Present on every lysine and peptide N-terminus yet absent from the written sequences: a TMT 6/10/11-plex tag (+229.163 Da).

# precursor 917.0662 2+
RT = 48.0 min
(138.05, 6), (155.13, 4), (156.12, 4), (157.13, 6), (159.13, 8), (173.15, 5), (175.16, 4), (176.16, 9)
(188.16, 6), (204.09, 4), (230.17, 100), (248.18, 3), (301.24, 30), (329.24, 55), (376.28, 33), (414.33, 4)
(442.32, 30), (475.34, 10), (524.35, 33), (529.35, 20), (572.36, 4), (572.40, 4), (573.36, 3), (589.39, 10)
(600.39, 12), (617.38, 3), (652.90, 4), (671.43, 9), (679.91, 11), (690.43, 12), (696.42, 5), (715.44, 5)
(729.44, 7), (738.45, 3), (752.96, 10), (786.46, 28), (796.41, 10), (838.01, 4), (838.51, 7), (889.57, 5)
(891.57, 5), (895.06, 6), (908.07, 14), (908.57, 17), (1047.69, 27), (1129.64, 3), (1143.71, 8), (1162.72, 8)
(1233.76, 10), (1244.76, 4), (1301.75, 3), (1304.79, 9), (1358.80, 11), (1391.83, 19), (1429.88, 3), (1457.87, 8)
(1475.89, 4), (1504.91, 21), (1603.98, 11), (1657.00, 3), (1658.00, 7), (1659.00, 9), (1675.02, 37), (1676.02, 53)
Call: VLSAADKTNVK 0.99
Mods: only the fixed ones | Formula: C73[13C]12H148N17[15N]3O23 | Calculated mass: 1832.1340 Da | Precursor error: -8.8 ppm | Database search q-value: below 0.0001 | Measured neutral mass: 1832.118 Da
Fragment annotation:
(138.05, 6) n/a, (155.13, 4) n/a, (156.12, 4) n/a, (157.13, 6) n/a, (159.13, 8) n/a, (173.15, 5) n/a, (175.16, 4) n/a, (176.16, 9) n/a
(188.16, 6) n/a, (204.09, 4) n/a, (230.17, 100) whole tag, (248.18, 3) n/a, (301.24, 30) a1, (329.24, 55) b1, (376.28, 33) y1, (414.33, 4) a2
(442.32, 30) b2, (475.34, 10) y2, (524.35, 33) y5^2, (529.35, 20) b3, (572.36, 4) b7^2, (572.40, 4) a4, (573.36, 3) int KTN, (589.39, 10) y3
(600.39, 12) b4, (617.38, 3) y7^2, (652.90, 4) y8^2, (671.43, 9) b5, (679.91, 11) b9^2, (690.43, 12) y4, (696.42, 5) y9^2, (715.44, 5) n/a
(729.44, 7) b10^2, (738.45, 3) n/a, (752.96, 10) y10^2, (786.46, 28) b6, (796.41, 10) n/a, (838.01, 4) n/a, (838.51, 7) n/a, (889.57, 5) n/a
(891.57, 5) n/a, (895.06, 6) n/a, (908.07, 14) p-H2O^2, (908.57, 17) p-NH3^2, (1047.69, 27) y5, (1129.64, 3) n/a, (1143.71, 8) b7, (1162.72, 8) y6
(1233.76, 10) y7, (1244.76, 4) b8, (1301.75, 3) n/a, (1304.79, 9) y8, (1358.80, 11) b9, (1391.83, 19) y9, (1429.88, 3) a10, (1457.87, 8) b10
(1475.89, 4) n/a, (1504.91, 21) y10, (1603.98, 11) n/a, (1657.00, 3) n/a, (1658.00, 7) n/a, (1659.00, 9) n/a, (1675.02, 37) n/a, (1676.02, 53) n/a

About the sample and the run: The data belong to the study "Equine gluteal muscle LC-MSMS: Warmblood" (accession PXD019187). Taxonomy: Equus caballus. The study asks which molecular changes drive myofibrillar myopathy (MFM) in Warmblood horses. Gluteus medius biopsies from 5 MFM and 4 control Warmblood horses were profiled by TMT10 quantitative proteomics alongside a separate mRNA-seq dataset. Conditions of this sample: strain: Warmblood; material: gluteus medius muscle; mixed groups: myofibrillar myopathy and control horses in one TMT10 set; extract: RIPA buffer protein extract, tryptic peptides. Digestion protease: trypsin. Acquired on Q Exactive HF.